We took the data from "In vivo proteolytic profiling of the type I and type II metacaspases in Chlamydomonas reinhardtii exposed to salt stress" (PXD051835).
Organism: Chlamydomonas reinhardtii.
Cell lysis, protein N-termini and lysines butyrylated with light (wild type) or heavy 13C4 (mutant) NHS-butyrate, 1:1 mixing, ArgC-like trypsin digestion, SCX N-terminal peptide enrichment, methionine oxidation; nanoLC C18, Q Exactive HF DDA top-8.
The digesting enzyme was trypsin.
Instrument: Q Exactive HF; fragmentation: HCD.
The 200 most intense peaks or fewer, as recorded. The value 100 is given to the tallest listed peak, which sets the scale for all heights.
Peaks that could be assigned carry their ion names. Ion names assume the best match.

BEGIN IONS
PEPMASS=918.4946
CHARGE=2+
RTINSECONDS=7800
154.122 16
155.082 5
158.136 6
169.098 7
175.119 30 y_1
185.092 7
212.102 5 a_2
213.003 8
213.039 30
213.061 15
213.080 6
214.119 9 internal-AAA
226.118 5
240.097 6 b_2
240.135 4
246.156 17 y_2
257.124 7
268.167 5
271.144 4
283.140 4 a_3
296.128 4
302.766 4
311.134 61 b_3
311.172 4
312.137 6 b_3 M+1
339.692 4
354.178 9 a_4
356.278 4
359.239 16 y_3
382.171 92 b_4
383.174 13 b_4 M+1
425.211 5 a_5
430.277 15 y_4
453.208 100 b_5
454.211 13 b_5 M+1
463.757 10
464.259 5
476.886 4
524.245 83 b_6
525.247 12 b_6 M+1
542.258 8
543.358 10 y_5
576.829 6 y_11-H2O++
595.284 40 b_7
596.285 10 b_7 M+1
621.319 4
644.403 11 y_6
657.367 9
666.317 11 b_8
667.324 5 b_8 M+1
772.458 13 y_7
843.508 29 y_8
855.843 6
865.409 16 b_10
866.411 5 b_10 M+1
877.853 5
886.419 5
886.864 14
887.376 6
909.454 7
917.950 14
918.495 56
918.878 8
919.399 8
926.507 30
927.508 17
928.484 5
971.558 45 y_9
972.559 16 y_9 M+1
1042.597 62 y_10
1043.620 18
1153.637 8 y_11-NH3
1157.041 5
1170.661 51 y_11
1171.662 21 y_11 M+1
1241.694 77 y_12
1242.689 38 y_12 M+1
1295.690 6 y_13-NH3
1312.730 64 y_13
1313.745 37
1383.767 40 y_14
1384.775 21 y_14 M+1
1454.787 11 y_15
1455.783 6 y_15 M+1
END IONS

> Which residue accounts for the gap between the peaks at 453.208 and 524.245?
Between the peaks lies a gap of 71.037, matching alanine (A), for which the residue mass is 71.037.

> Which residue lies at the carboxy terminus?
It is arginine (R).

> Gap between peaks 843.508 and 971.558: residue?
They sit 128.050 apart, and that matches glutamine (Q) (residue mass 128.059).

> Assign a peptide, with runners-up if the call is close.
(pyro)-QQAAAAAAQAQAQTLALAR (confidence 99%)

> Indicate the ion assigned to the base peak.
The ion at m/z 453.208 is b_5, corresponding to the first 5 residues (QQAAA), charge 1+.

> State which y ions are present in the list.
y1, y2, y3, y4, y5, y6, y7, y8, y9, y10, y11, y12, y13, y14 and y15.

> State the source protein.
histidine kinase (CHLRE_11g467678v5, A0A2K3D7N7), residues 1521 to 1539.

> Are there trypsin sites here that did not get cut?
None were missed.